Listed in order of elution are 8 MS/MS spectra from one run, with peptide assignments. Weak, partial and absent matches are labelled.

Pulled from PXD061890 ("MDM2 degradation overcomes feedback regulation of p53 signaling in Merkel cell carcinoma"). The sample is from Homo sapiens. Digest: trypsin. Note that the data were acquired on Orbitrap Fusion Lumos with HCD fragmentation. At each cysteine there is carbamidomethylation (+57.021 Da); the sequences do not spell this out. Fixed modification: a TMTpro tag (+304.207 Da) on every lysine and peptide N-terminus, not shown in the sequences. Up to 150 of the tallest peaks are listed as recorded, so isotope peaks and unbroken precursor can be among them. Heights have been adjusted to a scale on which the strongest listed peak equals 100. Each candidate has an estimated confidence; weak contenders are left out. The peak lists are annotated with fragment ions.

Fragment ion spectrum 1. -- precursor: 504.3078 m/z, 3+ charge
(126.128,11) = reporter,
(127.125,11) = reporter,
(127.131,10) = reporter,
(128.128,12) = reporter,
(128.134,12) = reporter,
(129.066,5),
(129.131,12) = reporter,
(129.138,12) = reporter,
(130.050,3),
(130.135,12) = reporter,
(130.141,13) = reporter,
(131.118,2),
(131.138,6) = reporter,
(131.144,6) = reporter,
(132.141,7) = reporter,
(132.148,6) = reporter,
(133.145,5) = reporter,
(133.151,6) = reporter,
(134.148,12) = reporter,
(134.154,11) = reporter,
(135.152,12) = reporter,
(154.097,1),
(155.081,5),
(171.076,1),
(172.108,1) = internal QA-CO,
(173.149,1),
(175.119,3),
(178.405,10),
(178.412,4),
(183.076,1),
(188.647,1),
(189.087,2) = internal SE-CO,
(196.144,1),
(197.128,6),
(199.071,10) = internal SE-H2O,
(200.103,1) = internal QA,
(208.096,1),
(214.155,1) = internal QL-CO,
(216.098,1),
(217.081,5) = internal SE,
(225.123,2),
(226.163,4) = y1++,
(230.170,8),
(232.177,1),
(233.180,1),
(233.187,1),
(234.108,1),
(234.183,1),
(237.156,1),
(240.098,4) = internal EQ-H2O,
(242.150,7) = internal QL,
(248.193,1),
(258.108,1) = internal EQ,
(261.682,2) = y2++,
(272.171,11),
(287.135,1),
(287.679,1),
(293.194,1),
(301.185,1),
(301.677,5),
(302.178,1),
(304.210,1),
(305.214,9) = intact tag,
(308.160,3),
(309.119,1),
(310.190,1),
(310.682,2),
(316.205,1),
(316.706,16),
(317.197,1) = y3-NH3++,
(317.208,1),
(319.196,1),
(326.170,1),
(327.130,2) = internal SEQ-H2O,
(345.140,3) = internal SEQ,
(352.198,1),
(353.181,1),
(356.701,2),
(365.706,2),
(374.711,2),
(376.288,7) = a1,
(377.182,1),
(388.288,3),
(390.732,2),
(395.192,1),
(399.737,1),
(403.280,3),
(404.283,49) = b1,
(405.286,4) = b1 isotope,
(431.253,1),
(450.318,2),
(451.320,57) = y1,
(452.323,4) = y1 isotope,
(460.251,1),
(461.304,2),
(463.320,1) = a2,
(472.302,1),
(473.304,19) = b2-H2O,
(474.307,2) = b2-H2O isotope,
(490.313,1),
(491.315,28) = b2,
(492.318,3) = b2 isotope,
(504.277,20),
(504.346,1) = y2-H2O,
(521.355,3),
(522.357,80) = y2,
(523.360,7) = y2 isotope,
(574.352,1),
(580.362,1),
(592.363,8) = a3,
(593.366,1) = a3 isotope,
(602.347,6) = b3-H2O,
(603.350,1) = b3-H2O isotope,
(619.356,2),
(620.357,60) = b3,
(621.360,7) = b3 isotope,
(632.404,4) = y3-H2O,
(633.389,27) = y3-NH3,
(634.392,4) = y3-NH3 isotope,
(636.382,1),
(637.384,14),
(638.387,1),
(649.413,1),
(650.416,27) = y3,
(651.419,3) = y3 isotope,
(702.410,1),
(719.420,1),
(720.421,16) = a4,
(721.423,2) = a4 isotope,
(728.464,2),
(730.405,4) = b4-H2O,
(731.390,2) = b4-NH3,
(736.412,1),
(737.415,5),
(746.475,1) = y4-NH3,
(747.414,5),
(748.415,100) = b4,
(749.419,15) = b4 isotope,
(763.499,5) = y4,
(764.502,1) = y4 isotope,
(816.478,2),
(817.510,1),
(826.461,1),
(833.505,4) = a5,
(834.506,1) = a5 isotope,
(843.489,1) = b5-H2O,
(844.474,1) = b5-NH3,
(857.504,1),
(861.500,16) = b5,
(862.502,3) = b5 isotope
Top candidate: VSEQLQAK (very strong)
From protein: G2/mitotic-specific cyclin-B1 (CCNB1, P14635)

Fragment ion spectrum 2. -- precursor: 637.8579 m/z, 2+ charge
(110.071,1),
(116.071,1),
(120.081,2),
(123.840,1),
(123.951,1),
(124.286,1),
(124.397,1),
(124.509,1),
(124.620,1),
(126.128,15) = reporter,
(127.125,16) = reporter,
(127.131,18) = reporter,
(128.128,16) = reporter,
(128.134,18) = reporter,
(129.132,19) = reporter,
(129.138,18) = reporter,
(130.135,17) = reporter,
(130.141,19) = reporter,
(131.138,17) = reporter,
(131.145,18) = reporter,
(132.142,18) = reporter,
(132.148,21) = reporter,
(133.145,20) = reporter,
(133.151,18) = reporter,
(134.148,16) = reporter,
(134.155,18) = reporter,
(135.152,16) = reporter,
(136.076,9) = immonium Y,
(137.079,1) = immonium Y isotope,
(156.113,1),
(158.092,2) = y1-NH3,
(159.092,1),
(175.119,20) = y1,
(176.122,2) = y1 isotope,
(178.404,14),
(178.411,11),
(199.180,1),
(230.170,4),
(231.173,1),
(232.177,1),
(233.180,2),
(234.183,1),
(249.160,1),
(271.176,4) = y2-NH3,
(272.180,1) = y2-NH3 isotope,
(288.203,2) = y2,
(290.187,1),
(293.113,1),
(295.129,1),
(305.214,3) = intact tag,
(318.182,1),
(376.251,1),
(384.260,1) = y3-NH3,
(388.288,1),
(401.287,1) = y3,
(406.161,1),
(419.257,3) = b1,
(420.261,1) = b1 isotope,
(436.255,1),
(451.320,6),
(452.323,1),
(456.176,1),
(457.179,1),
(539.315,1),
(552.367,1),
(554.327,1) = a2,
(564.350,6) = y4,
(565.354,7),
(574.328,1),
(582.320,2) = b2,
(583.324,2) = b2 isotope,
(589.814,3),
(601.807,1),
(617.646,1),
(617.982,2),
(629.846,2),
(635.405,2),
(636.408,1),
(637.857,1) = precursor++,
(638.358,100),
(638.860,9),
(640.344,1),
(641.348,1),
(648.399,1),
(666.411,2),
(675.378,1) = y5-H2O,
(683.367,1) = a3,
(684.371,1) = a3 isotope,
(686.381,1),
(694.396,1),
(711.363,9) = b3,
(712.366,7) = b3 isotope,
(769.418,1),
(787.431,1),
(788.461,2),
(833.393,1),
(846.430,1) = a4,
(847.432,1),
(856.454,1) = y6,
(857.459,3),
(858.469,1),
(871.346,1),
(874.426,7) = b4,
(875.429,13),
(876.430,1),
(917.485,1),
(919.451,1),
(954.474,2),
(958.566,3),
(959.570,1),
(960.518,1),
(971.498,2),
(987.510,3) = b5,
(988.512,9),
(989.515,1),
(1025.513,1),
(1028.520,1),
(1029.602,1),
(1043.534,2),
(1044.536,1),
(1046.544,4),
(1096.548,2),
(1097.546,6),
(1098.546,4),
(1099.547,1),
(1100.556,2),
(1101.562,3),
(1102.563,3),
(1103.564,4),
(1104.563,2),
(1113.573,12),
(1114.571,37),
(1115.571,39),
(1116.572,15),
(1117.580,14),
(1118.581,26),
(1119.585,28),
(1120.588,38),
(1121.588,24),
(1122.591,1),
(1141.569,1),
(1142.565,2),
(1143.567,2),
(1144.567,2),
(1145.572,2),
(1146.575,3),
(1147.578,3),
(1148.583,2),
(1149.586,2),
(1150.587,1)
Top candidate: NYEYLIR (very strong)
From protein: Ribosome quality control complex subunit TCF25 (TCF25, Q9BQ70)

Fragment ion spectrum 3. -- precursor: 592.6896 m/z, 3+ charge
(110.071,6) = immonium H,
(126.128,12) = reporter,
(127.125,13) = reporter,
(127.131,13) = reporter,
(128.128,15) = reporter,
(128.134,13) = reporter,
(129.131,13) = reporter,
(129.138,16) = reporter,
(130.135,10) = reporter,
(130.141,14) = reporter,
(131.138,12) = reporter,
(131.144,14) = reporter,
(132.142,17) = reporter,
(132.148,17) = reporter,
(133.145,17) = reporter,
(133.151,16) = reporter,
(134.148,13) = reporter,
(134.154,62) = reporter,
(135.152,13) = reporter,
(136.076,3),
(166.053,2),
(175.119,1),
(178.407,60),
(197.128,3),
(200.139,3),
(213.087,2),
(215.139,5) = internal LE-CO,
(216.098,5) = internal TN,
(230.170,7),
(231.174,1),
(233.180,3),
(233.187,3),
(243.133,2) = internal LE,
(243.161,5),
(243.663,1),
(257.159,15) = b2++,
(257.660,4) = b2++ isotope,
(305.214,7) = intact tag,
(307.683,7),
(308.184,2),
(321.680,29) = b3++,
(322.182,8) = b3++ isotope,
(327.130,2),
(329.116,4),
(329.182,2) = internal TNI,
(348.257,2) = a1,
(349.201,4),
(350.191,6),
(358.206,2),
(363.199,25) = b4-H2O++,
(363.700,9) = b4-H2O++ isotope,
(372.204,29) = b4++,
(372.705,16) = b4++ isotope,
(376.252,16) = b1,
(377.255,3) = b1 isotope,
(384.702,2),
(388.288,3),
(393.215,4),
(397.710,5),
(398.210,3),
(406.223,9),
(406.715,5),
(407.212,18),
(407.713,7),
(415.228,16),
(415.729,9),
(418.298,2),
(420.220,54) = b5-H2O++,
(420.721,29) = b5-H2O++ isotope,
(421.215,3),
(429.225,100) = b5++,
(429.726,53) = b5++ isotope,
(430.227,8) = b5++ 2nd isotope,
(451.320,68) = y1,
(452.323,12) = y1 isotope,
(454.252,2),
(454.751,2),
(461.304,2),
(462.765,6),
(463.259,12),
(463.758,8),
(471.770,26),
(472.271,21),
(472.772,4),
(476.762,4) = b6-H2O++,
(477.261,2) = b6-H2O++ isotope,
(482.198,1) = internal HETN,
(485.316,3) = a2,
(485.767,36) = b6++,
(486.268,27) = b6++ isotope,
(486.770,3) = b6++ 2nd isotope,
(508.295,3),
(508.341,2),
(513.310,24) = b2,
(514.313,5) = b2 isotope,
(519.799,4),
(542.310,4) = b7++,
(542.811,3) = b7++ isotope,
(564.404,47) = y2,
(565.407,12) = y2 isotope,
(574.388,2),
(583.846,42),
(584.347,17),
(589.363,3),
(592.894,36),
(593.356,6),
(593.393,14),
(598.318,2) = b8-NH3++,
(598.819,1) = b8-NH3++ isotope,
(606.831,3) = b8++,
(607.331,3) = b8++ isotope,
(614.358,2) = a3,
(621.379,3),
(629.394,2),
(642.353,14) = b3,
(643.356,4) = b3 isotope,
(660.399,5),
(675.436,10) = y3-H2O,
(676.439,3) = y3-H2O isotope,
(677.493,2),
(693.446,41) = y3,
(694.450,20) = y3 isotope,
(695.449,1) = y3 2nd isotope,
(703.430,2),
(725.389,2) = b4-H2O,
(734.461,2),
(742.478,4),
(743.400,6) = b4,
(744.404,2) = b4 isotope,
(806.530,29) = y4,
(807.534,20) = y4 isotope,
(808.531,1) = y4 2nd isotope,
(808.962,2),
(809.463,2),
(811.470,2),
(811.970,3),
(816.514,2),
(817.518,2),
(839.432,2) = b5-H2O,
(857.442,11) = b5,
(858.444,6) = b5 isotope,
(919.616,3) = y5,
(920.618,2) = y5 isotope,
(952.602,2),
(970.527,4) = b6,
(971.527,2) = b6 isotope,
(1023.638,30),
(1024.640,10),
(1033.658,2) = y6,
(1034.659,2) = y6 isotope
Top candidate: AHETNILEIK (very strong)
From protein: Trafficking protein particle complex subunit 11 (TRAPPC11, Q7Z392)

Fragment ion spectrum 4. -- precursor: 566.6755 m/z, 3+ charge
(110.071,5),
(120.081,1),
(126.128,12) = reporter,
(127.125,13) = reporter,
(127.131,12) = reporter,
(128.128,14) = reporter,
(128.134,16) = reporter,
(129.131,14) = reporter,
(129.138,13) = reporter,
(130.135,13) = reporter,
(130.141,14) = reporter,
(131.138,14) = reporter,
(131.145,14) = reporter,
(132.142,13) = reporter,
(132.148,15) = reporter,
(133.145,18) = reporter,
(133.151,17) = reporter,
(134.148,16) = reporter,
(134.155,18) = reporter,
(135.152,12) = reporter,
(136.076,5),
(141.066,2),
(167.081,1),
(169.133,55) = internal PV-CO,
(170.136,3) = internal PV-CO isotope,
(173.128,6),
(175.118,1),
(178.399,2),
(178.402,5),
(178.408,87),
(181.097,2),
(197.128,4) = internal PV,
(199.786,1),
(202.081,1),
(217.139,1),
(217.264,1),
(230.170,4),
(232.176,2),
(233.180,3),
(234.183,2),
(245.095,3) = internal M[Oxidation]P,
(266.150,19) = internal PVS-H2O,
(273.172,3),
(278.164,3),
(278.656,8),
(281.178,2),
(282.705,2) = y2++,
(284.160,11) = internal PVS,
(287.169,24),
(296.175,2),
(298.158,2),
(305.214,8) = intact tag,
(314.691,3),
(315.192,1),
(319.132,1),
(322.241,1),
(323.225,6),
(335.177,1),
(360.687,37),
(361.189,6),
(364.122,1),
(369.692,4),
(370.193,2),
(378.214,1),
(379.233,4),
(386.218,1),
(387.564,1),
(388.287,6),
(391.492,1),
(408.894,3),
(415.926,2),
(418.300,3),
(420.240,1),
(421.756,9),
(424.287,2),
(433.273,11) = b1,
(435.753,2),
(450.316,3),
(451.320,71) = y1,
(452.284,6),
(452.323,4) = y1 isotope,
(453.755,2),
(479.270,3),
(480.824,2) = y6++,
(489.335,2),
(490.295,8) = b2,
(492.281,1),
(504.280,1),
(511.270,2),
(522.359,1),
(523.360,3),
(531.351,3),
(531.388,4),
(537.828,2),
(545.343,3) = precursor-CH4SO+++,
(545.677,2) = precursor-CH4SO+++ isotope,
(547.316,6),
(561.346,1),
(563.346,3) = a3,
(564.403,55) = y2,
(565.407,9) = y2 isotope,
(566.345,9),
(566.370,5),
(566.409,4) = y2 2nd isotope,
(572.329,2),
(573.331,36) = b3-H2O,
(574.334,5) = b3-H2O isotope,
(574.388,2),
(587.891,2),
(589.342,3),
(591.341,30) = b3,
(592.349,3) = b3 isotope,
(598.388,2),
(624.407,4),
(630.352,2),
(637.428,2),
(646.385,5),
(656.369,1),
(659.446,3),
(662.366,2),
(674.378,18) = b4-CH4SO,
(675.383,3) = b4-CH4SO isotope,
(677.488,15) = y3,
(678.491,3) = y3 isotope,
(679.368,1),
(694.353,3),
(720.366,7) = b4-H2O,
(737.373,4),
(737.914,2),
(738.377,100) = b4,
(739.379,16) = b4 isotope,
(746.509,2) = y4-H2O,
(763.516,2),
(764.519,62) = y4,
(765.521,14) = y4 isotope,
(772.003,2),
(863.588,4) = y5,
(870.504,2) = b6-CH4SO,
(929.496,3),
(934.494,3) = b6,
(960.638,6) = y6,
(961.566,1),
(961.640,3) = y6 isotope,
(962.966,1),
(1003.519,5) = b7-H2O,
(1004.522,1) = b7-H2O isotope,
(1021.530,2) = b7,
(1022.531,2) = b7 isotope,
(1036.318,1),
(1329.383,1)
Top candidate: QGTM[Oxidation]PVSLLK (very strong)
From protein: Nucleoporin Nup43 (NUP43, Q8NFH3)

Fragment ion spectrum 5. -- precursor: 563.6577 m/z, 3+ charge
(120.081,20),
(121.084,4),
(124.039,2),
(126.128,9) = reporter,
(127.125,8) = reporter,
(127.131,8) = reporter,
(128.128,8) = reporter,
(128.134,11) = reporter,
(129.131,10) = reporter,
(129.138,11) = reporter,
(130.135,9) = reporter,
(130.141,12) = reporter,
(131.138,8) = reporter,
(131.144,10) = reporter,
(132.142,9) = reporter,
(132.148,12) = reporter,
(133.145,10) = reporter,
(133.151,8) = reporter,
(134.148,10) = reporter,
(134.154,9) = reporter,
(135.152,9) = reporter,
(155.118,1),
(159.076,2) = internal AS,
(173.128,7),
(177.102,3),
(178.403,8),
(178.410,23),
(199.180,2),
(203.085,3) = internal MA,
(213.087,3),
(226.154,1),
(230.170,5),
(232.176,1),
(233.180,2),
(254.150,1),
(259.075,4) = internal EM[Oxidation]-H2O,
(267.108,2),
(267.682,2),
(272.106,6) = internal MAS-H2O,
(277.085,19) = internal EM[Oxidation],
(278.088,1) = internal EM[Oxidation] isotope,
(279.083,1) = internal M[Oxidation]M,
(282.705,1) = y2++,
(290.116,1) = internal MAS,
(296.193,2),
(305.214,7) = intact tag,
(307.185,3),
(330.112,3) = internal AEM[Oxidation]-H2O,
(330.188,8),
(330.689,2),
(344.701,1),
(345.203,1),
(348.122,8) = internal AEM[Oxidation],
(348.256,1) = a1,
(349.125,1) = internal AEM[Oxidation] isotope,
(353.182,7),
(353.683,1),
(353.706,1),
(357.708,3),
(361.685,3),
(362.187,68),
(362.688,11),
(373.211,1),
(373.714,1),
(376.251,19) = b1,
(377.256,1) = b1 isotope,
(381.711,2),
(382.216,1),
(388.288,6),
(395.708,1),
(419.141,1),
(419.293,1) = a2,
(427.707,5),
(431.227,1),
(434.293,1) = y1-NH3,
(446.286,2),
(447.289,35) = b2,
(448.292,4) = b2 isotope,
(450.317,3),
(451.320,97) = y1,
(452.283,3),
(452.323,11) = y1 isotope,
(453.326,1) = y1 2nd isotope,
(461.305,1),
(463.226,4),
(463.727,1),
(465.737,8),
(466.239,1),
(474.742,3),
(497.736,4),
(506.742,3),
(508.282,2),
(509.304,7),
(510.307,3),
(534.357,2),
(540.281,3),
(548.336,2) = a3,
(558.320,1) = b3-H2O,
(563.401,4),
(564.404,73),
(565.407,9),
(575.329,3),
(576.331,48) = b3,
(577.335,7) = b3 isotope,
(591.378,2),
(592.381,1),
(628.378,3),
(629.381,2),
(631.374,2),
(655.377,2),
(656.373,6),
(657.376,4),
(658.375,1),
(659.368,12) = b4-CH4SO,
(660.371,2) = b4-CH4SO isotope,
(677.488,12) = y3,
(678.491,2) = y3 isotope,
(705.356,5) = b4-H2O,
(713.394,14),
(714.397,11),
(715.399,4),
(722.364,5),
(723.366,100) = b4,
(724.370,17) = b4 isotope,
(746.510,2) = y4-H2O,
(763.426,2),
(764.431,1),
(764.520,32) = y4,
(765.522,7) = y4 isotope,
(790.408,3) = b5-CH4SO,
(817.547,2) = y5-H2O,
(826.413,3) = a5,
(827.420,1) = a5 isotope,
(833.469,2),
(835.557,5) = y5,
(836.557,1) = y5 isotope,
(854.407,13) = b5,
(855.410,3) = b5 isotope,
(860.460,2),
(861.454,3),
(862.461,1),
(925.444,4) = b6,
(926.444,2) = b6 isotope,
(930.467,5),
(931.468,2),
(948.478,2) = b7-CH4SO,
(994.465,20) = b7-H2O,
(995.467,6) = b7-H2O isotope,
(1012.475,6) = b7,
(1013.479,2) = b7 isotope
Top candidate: AAEM[Oxidation]MASLLK (very strong)
From protein: Kinesin-1 heavy chain (KIF5B, P33176)

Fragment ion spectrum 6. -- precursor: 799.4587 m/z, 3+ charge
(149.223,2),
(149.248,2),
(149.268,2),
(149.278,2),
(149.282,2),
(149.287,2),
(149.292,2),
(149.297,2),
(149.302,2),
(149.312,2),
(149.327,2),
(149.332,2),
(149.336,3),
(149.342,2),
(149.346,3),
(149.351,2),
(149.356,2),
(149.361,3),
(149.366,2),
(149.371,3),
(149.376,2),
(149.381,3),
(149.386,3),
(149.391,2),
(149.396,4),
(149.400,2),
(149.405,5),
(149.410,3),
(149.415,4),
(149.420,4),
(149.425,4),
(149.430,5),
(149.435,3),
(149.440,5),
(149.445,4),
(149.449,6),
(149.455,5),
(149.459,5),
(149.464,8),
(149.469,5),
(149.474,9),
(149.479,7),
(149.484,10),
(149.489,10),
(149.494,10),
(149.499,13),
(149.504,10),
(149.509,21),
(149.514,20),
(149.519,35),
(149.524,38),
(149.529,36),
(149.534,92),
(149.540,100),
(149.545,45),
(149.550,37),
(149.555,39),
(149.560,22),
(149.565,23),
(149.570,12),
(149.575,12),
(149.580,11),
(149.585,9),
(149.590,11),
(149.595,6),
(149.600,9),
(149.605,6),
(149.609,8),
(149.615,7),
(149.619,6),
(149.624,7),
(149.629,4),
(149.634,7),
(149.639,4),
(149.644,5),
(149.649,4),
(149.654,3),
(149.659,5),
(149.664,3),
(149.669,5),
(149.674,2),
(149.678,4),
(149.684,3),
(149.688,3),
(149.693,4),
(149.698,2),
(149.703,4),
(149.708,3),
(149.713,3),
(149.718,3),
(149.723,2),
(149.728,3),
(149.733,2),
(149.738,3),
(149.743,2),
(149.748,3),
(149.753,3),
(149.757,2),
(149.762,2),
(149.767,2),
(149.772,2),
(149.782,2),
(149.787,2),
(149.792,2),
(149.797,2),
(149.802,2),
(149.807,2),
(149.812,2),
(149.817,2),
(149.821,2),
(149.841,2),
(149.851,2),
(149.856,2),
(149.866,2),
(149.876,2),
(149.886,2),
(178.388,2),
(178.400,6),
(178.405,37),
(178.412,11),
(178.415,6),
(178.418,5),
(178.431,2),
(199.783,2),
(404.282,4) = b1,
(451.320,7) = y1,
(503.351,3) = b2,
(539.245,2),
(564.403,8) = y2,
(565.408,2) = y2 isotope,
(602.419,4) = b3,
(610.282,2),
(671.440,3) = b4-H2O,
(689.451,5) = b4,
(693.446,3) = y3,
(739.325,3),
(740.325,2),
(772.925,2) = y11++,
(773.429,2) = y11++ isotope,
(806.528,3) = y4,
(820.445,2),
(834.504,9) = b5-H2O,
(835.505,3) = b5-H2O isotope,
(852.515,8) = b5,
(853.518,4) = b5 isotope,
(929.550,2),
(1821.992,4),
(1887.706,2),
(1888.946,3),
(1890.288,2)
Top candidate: VVVSYPPQSEAELELK (weak); VVVSYPPQSEAEIELK (weak)

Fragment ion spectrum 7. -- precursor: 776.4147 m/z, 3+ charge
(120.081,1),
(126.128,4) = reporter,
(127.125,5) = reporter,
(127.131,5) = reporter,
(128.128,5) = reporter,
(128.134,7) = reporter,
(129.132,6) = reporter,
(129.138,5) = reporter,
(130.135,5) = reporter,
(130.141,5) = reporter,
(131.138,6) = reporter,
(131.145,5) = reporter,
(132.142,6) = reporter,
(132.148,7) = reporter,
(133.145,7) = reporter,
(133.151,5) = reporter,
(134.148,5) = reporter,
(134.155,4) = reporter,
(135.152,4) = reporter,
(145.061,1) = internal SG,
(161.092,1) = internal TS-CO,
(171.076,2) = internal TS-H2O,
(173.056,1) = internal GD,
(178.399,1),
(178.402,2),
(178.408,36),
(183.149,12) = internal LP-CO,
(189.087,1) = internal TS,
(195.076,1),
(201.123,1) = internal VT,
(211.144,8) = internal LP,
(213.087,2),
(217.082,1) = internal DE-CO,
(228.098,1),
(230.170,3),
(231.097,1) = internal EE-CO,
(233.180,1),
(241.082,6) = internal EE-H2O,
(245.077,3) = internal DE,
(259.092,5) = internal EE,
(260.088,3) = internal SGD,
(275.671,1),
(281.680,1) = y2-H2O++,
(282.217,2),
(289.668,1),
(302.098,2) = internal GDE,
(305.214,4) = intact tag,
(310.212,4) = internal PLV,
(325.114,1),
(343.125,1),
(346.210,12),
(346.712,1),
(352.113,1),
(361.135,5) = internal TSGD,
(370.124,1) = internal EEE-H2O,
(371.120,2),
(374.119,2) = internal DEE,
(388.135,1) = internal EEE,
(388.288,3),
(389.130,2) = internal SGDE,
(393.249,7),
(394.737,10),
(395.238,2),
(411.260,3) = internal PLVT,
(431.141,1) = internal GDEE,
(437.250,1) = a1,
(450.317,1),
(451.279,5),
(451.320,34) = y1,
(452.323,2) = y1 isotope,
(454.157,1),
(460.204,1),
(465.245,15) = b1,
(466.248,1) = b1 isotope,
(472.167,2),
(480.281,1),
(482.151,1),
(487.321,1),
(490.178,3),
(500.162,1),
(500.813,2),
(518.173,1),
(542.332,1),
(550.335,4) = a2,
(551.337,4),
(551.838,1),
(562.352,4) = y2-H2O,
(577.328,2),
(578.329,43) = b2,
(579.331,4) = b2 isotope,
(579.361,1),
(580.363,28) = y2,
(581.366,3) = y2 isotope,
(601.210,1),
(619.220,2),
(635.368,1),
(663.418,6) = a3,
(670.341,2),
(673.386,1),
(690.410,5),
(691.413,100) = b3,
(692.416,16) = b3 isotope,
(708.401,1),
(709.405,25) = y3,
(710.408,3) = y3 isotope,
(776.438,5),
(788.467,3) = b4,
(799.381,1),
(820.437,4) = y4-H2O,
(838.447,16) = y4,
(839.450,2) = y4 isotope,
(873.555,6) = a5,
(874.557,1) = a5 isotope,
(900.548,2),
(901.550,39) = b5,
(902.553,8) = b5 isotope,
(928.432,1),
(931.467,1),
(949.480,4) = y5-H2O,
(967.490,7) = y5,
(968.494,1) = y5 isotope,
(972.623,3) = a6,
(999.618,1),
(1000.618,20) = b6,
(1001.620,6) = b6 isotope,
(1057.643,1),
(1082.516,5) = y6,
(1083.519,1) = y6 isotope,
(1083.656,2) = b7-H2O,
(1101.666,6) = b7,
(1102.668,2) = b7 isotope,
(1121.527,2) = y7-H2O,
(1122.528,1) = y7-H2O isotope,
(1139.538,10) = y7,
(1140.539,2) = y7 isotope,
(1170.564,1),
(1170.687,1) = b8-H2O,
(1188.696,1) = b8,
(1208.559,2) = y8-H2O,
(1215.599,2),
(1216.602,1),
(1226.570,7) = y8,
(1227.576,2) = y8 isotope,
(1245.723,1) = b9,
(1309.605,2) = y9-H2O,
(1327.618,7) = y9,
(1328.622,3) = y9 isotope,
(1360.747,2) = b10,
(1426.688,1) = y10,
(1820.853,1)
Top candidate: CILPLVTSGDEEEEK (very strong)
From protein: Endoplasmic reticulum lectin 1 (ERLEC1, Q96DZ1)

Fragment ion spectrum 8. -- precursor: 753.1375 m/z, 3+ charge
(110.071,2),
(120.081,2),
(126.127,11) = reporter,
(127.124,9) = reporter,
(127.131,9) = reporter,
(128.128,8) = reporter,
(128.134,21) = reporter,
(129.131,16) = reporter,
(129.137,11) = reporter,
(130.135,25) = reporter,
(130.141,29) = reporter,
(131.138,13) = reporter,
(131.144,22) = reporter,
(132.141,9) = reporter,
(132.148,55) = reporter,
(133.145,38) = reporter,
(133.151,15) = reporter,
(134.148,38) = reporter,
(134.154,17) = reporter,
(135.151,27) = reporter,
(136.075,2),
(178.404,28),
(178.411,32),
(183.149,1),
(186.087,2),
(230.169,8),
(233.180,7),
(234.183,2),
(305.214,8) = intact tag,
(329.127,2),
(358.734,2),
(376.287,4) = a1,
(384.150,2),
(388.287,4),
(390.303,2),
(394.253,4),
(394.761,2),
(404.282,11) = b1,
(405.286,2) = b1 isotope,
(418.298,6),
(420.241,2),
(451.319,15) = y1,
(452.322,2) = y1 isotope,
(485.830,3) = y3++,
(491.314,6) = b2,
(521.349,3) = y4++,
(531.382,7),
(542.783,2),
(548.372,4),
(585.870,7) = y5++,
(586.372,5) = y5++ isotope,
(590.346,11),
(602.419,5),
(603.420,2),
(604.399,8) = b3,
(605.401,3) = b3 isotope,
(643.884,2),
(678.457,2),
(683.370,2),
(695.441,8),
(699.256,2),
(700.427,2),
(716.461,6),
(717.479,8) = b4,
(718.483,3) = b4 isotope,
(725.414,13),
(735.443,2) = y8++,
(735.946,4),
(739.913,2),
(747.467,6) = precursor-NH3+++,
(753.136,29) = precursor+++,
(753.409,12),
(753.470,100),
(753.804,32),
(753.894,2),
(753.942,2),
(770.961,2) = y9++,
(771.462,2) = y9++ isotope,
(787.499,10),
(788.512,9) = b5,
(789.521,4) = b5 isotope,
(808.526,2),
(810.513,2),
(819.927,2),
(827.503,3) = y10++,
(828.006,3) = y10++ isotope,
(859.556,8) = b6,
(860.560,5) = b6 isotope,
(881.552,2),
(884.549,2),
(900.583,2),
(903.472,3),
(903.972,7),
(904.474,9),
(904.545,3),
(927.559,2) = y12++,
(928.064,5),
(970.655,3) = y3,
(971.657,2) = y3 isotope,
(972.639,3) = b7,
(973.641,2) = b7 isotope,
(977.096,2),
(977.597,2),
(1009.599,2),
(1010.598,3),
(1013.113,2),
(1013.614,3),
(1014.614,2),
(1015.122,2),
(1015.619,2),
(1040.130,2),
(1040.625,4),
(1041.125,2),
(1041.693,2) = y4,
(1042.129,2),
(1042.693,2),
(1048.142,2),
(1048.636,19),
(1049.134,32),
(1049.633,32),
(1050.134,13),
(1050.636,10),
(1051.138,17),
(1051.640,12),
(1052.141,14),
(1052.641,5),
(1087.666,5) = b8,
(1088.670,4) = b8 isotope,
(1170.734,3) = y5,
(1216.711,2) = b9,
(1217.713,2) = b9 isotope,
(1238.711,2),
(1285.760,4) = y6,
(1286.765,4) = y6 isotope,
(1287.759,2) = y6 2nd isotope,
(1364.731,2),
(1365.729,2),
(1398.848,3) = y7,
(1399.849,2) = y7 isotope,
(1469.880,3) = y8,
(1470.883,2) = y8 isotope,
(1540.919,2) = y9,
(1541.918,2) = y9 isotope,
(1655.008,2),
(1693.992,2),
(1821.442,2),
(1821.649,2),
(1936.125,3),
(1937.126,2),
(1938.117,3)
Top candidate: VSILAAIDEASKK (very strong)
From protein: Apolipoprotein A-I (APOA1, P15497)